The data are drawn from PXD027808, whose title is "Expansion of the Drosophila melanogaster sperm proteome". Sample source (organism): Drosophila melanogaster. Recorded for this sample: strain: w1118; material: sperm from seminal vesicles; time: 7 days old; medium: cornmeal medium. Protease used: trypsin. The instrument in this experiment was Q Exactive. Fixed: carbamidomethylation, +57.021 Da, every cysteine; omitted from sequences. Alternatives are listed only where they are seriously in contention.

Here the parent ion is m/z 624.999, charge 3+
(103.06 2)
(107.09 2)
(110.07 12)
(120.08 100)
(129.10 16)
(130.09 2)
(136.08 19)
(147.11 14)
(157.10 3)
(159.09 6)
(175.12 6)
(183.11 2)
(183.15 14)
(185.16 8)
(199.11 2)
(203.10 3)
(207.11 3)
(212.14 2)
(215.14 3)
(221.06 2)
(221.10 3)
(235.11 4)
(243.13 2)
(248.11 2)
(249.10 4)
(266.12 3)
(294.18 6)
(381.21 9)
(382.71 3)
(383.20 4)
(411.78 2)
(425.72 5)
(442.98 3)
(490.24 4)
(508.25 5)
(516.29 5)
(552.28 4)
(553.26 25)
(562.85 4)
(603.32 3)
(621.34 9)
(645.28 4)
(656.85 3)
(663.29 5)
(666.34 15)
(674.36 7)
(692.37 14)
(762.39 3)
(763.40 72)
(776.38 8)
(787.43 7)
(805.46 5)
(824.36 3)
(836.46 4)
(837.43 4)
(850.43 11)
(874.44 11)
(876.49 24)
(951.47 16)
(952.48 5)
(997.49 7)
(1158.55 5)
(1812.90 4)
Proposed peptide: EQLHIALAFSPIGDSFK
Reliability: 98%
PTMs: none; Elemental formula: C87H133N21O25; Matched intensity: 65%; Cleavages seen: 12 of 16; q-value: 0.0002; Protein match: Dynein, axonemal, heavy chain 3, isoform D (Dnah3, Q9VZ77); Position in protein: 2775-2791; Precursor neutral mass: 1871.975 Da; Residues whose order the peaks leave open: E1-H4, G13-D14
Matched peaks: y_1 = 147.11, y_2 = 294.18, y_3 = 381.21, y_5 = 553.26, y_6 = 666.34, y_7 = 763.40, y_8 = 850.43, y_8(2+) = 425.72, y_9 = 997.49, b_4 = 508.25, b_5 = 621.34, b_6 = 692.37, b_7 = 805.46, b_8 = 876.49, y_1-18 = 129.10, y_1-17 = 130.09, b_4-18 = 490.24, b_5-18 = 603.32, b_6-18 = 674.36, int(FS-28) = 207.11, int(FS) = 235.11, imm H = 110.07, imm F = 120.08